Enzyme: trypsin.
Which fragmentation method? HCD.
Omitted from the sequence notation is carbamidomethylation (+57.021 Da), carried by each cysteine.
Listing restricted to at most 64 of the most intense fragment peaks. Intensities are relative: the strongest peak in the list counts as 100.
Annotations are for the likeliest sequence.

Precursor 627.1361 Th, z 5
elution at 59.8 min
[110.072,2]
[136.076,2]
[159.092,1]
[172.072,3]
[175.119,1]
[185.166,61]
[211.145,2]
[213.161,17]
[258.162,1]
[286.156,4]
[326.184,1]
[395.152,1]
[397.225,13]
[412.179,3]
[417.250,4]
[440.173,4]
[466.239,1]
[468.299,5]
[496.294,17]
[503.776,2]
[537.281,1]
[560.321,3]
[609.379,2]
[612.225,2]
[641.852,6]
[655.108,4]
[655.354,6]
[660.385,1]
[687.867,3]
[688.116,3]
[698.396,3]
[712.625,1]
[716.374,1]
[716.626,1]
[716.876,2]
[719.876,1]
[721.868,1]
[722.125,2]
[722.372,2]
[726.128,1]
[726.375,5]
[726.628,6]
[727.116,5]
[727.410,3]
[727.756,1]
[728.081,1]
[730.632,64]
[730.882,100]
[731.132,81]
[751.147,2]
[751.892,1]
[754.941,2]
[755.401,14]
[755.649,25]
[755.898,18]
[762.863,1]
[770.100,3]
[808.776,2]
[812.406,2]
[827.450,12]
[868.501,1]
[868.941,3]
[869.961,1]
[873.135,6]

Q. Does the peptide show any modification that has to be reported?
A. No.

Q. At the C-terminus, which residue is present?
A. Arginine, R.

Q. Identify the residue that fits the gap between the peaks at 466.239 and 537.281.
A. Spacing 71.042 -> alanine (A), residue mass 71.037.

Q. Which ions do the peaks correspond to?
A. imm H = 110.072 | imm Y = 136.076 | y1 = 175.119 | a2 = 185.166 | b2 = 213.161 | int GNMH = 440.173 | y4 = 466.239 | y9(2+) = 503.776 | y5 = 537.281 | y10(2+) = 560.321 | y11(2+) = 641.852 | y17(3+) = 660.385 | y12(2+) = 698.396 | y13(2+) = 754.941 | b14(2+) = 762.863 | y20(3+) = 770.100 | b15(2+) = 812.406 | y22(3+) = 827.450 | y15(2+) = 868.501 | b16(2+) = 868.941 | y23(3+) = 873.135

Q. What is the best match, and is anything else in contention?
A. LVGNMHGDETVSRQVLIYLARELAAGYR
How sure: high
Could also be: -

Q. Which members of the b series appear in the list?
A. b2, b14, b15 and b16.